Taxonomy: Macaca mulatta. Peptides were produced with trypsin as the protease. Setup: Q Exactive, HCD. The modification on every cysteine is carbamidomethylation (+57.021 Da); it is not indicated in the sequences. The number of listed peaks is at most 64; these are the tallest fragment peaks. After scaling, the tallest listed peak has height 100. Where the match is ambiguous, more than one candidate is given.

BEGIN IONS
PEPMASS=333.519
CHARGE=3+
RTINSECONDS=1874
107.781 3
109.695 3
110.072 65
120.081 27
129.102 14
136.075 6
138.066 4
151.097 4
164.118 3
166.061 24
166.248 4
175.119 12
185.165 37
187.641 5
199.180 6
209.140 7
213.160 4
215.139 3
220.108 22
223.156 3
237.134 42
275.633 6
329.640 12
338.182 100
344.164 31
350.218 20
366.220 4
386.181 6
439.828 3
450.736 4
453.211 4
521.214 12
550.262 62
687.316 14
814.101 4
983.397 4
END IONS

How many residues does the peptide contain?
The peptide has 8 residues.

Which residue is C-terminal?
Arginine, R.

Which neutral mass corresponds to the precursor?
997.535 Da, from (m/z − 1.00728) × 3.

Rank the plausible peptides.
1. VIVHPDYR, probability 99%

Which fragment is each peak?
H immonium = 110.072 | Y immonium = 136.075 | y_1 = 175.119 | a_2 = 185.165 | internal VH-28 = 209.140 | b_2 = 213.160 | internal VH = 237.134 | y_4(2+) = 275.633 | y_2 = 338.182 | y_5(2+) = 344.164 | internal IVH = 350.218 | y_3 = 453.211 | y_4 = 550.262 | y_5 = 687.316

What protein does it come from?
Complement C1r subcomponent-like protein (C1RL, H9EXP2), residues 322 to 329; the same sequence is also encoded elsewhere (other genes: 1).